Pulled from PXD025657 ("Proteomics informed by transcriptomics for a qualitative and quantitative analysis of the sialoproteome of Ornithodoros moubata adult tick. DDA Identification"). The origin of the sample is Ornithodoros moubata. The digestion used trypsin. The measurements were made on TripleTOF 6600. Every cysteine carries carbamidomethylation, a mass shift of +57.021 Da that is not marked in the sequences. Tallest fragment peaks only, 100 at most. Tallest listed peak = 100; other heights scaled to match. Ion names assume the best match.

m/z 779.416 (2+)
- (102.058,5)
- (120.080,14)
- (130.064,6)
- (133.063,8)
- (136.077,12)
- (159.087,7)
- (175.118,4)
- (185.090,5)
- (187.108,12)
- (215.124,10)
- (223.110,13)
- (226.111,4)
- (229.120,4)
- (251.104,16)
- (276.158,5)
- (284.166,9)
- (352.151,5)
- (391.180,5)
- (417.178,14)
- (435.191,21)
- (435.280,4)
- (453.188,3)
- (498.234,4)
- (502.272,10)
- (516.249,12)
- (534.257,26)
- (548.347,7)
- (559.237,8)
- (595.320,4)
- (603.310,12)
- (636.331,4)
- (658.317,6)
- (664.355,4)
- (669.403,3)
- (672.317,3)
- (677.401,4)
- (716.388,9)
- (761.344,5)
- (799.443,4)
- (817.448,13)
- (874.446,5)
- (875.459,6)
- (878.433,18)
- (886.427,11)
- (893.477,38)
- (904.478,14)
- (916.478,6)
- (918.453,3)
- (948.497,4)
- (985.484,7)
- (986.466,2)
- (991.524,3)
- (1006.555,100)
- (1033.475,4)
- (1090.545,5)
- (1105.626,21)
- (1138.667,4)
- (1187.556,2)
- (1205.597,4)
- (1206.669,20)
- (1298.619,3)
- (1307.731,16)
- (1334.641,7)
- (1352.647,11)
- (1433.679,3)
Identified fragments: {"120.080": "immonium F", "136.077": "immonium Y", "175.118": "y1", "223.110": "a2", "229.120": "internal ID", "251.104": "b2", "352.151": "b3", "435.191": "b4-H2O", "534.257": "b5-H2O", "548.347": "y4", "595.320": "y10-NH3^2+", "677.401": "y5", "875.459": "y7-H2O", "893.477": "y7", "1006.555": "y8", "1105.626": "y9", "1206.669": "y10", "1307.731": "y11"}
First choice: SYTTVIDTEIFLR (confidence 90%)
Formula: C71H112N16O23
Calculated monoisotopic mass: 1556.8086 Da
Matched intensity: 52%
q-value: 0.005
Neutral mass: 1556.817 Da
Order not shown by the fragments: S1-Y2, D7-T8, I10-L12